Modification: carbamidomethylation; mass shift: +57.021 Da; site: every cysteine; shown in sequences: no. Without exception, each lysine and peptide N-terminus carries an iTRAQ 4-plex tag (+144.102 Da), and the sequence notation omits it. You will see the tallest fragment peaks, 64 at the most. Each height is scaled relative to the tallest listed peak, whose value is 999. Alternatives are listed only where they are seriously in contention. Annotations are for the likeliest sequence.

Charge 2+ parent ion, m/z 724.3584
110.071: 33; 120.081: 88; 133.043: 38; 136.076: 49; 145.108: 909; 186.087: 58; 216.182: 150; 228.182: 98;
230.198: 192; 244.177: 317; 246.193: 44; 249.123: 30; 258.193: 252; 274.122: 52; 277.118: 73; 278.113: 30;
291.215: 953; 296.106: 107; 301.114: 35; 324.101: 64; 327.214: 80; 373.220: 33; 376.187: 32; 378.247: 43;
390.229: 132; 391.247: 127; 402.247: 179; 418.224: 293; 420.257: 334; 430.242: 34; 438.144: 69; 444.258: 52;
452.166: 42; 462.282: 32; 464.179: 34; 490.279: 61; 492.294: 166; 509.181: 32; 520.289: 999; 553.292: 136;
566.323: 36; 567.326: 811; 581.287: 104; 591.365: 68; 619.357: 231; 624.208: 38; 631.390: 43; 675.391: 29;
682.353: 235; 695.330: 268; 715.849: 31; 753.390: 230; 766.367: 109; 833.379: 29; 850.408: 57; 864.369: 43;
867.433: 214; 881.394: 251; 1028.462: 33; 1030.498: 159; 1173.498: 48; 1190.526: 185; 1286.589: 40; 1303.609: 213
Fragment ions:
- 291.215: y1
- 420.257: y2
- 567.326: y3
- 682.353: y4
- 753.390: y5
- 867.433: y6
- 1030.498: y7
- 1190.526: y8
- 258.193: b1
- 418.224: b2
- 581.287: b3
- 695.330: b4
- 766.367: b5
- 881.394: b6
- 1028.462: b7
- 402.247: y2-H2O
- 850.408: y6-NH3
- 1173.498: y8-NH3
- 864.369: b6-NH3
- 230.198: a1
- 390.229: a2
- 553.292: a3
- 715.849: precursor-NH3^2
- 186.087: internal NA
- 249.123: internal FE-CO
- 277.118: internal FE
- 278.113: internal YN
- 296.106: internal CY-CO
- 301.114: internal NAD
- 324.101: internal CY
- 438.144: internal CYN
- 464.179: internal YNAD
- 509.181: internal CYNA
- 120.081: Imm-F
- 133.043: Imm-C(cam)
- 136.076: Imm-Y
- 145.108: cleaved tag
Assignment: LCYNADFEK [0.99]
Molecular formula: C59[13C]6H98N14[15N]2O19S | Error: -2.4 ppm | Matched intensity: 69% | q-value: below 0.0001 | From protein: Glutathione S-transferase Mu 7 (Gstm7, Q80W21) | Stretches of unproven order: none

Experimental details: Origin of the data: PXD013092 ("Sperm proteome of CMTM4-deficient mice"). The sample was taken from Mus musculus. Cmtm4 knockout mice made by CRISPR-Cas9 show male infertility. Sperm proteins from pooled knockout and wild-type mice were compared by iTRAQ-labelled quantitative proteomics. Experimental condition: material: sperm; itraq mix: Cmtm4 knockout and wild type. Enzymatic digestion was performed using trypsin. Instrument | Q Exactive.